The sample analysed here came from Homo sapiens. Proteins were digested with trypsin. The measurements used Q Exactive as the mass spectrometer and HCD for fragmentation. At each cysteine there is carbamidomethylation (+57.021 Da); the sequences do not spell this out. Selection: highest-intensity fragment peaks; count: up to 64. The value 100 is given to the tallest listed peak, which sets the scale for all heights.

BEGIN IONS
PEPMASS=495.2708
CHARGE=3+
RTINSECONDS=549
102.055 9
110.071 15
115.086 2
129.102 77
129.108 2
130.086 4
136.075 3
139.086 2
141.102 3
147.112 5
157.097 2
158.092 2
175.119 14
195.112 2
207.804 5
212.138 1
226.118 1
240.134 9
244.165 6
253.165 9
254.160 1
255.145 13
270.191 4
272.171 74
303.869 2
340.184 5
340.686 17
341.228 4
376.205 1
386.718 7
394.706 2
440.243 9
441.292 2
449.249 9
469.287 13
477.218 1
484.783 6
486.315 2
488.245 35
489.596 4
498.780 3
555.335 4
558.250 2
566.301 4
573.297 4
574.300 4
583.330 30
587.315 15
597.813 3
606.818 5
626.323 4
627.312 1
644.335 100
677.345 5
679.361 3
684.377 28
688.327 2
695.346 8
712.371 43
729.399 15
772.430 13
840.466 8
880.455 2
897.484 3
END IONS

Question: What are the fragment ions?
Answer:
y1 175.12
y2 272.17
y4 488.25
y5 587.32
y6 644.34
y7 772.43
y7(2+) 386.72
b2 270.19
b3 341.23
b4 469.29
b5 583.33
b6 712.37
b7 840.47
b8 897.48
b8(2+) 449.25
b9(2+) 498.78
b11(2+) 606.82
y1-NH3 158.09
y2-H2O 254.16
y2-NH3 255.15
y6-H2O 626.32
y6-NH3 627.31
y12-NH3(2+) 677.35
b2-NH3 253.17
b5-NH3 566.30
b6-NH3 695.35
b8-NH3 880.46
b8-H2O(2+) 440.24
b11-H2O(2+) 597.81
a4 441.29
a5 555.34
a6 684.38
precursor-NH3(3+) 489.60
int. GV-CO 129.10
int. GV 157.10
Imm-E 102.06

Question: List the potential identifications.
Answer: IRAQNEKGVSEPR
P(correct): 99%

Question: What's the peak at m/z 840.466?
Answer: m/z 840.466: b7, the first 7 residues (IRAQNEK), charge 1+.

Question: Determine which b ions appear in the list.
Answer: b2, b3, b4, b5, b6, b7, b8, b9 and b11.

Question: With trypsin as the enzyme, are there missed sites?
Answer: n = 2; after R2 and K7.

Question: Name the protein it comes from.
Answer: Titin (TTN, Q8WZ42), residues 30636 to 30648.